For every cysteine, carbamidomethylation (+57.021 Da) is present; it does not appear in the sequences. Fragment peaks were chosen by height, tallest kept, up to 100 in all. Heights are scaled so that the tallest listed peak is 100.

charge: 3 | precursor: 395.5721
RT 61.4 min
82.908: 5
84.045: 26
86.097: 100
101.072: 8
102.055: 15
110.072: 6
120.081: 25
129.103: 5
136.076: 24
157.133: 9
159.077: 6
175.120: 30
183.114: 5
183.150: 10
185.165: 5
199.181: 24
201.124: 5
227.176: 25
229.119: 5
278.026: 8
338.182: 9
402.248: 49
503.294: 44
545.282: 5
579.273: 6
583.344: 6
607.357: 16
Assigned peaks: {"y1 +R": 175.120, "y4 +GAV": 402.248, "y5 +T": 503.294, "b2 +LL": 227.176, "b5 +VEQ": 583.344, "a2": 199.181, "int(TG)": 159.077, "int(VT-H2O)": 183.114, "int(VT)": 201.124, "int(VE)": 229.119, "Imm-E-H2O": 84.045, "Imm-L/I": 86.097, "Imm-Q": 101.072, "Imm-E": 102.055}
Candidates, best first:
1. LLVEQVTGAVR [high, 99%]
PTMs: none
Monoisotopic mass: 1183.6925 Da
Precursor mass error: +1.7 ppm
Matched intensity: 72%
Bonds covered: 5 of 10
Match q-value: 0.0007
Protein match: Malonyl CoA-acyl carrier protein transacylase (Pden_1770, A1B2X3)
Residues: 246-256
Species: Paracoccus denitrificans
Measured neutral mass: 1183.694 Da
Residues the ladder does not order: V3-Q5, G8-V10

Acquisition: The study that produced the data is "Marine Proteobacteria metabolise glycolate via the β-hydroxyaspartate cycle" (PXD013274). This sample is of Paracoccus denitrificans PD1222 origin. Conditions of this sample: strain: PD1222; material: cells; time: mid-exponential phase; extract: SDS lysate, tryptic peptides (SP3). The protease used was trypsin. Mass spectrometer: Q Exactive.